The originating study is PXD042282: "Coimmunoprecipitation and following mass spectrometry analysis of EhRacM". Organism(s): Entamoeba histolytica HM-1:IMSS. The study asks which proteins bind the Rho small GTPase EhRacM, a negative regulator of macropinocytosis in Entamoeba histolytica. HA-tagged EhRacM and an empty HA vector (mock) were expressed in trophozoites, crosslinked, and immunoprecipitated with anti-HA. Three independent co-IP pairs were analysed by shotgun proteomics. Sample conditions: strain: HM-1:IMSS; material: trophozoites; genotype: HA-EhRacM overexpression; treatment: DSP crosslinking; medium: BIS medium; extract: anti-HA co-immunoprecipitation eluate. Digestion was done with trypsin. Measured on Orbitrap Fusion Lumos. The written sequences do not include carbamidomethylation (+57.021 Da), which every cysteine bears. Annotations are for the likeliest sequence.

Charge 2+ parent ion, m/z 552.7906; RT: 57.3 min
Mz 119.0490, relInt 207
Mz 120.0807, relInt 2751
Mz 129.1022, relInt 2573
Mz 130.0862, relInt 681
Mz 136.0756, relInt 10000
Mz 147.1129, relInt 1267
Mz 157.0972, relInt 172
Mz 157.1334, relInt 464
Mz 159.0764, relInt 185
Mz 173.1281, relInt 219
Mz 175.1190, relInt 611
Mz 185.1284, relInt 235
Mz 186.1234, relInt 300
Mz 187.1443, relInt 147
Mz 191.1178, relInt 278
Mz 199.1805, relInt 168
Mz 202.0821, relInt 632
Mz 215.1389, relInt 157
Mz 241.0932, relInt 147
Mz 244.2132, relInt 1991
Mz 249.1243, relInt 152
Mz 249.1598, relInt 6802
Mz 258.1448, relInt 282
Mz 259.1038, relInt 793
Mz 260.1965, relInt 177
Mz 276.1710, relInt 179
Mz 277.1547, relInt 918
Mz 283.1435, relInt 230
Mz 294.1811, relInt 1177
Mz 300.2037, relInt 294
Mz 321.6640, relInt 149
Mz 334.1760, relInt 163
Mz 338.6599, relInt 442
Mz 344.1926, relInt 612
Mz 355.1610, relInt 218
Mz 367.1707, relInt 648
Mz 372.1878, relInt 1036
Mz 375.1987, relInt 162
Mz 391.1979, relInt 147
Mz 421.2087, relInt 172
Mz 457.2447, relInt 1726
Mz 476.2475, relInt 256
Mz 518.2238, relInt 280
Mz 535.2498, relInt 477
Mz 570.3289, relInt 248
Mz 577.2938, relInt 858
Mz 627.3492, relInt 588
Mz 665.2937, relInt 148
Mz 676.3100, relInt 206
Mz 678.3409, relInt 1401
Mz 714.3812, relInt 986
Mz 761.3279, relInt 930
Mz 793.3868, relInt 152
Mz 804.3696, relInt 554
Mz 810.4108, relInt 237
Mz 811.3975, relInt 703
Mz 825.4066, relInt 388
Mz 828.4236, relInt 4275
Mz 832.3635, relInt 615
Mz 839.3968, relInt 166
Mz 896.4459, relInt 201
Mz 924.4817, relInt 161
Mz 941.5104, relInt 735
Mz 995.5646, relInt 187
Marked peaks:
* 136.0756 = imm(Y)
* 249.1598 = a2
* 828.4236 = y7
* 120.0807 = imm(F)
* 129.1022 = y1-H2O
* 457.2447 = y3
* 147.1129 = y1
* 294.1811 = y2
* 372.1878 = int(INSG)
* 714.3812 = y6
* 277.1547 = b2
* 259.1038 = int(NSG)
* 941.5104 = y8
* 811.3975 = b7
* 130.0862 = y1-NH3
* 202.0821 = int(NS)
* 627.3492 = y5
* 535.2498 = b5
* 258.1448 = int(SGI)
* 518.2238 = b5-NH3
* 570.3289 = y4
* 810.4108 = y7-H2O
* 276.1710 = y2-H2O
* 421.2087 = int(SGIY)
* 334.1760 = int(GIY)
* 924.4817 = y8-NH3
* 793.3868 = b7-H2O
* 391.1979 = b3
* 241.0932 = int(NSG-H2O)
Candidate: YINSGIYFK
P(correct): 99%
Calculated mass: 1103.5651 Da; Precursor mass error: +1.4 ppm; Share of listed intensity explained: 74%; Bond coverage: 8 of 8; Protein: Uncharacterized protein (EHI_155310, C4LW84); Location: 68-76